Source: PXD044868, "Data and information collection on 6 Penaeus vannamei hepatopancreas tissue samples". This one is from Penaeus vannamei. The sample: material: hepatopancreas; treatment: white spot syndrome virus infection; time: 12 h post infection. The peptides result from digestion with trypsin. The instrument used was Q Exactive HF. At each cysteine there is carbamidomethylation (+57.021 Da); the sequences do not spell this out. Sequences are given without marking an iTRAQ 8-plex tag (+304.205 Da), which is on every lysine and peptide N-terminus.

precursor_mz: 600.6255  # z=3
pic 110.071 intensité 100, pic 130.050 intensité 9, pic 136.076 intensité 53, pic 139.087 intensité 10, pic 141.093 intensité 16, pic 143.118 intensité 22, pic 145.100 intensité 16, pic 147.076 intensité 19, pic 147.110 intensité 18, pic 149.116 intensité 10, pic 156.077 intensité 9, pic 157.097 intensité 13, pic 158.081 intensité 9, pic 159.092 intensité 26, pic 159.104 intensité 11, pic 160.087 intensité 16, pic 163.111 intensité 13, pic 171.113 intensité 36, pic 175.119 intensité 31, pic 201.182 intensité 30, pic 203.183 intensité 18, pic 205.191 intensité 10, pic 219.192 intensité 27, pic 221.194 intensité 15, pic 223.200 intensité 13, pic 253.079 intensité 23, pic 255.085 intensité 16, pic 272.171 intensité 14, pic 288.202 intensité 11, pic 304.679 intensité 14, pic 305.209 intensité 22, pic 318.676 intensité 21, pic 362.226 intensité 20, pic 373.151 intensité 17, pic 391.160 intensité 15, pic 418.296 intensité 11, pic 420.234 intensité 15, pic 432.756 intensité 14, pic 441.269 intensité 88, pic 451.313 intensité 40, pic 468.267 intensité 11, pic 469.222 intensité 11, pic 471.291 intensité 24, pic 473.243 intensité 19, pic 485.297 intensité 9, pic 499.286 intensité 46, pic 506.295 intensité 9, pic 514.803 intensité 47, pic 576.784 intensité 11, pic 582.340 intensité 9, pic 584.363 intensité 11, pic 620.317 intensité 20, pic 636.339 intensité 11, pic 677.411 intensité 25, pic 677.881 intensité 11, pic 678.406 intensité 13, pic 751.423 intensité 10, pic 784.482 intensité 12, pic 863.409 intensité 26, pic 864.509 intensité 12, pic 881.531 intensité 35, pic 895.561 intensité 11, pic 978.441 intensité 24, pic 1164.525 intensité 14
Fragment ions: {"y1 +R": 175.119, "y3++ +SG": 160.087, "y5 +GP": 473.243, "y6 +F": 620.317, "y8 +GW": 863.409, "y9 +D": 978.441, "y10 +W": 1164.525, "b1 +G": 362.226, "b2 +H": 499.286, "b3 +H": 636.339, "b3++": 318.676, "b5++ +WD": 469.222, "a2": 471.291, "H immonium": 110.071, "W immonium": 159.092, "intact tag": 305.209}
Interpretation: GHHWDGWFGPSGR (confidence 0.99)
Modifications: only the fixed ones | Calculated monoisotopic mass: 1798.8595 Da | Precursor mass error: -2.7 ppm | Cleavages seen: 9 of 12 | Protein match: Putative arylsulfatase B (C7M84_019351, A0A3R7LZ14) | Residues: 402-414 | Taxon: Penaeus vannamei | Specificity: one end was not made by the enzyme | Residues whose order the peaks leave open: G6-W7, G9-P10, S11-G12